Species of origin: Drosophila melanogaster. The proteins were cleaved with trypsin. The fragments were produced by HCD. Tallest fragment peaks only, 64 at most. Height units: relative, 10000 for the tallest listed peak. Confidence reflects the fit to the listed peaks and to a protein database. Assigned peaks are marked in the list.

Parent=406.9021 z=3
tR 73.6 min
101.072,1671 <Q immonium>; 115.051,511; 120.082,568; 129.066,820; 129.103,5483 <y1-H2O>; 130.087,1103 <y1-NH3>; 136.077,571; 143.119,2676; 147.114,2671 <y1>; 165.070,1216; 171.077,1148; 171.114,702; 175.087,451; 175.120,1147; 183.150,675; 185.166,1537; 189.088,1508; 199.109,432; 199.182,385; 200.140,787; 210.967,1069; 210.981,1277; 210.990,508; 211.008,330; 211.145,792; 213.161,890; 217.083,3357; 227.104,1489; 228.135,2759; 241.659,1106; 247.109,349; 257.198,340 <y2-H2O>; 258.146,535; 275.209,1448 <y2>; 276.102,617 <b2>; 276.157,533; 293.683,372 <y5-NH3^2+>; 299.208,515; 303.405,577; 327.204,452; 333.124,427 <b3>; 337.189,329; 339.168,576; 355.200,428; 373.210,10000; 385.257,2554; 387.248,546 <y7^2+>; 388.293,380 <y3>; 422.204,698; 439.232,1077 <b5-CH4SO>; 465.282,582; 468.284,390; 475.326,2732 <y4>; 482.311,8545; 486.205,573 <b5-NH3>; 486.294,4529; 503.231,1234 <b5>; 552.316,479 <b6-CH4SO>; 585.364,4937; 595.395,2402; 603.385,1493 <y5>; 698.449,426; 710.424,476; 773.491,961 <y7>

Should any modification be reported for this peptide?
Yes. Modification entry: oxidation on M1.

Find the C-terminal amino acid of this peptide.
Lysine, i.e. K.

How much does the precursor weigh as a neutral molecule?
1217.684 Da = 3 × (m/z − 1.00728).

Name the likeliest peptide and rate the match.
M[+15.9949]QGLGLQSLKK
Match probability: 0.99
Other contenders: none
Apparently also in the isolation window: GGIVLPEK (2+, m/z 406.75): b2 115.051, b3 228.135, y2 276.157, b4 327.204, y3 373.210, y4 486.294, y5 585.364, y6 698.449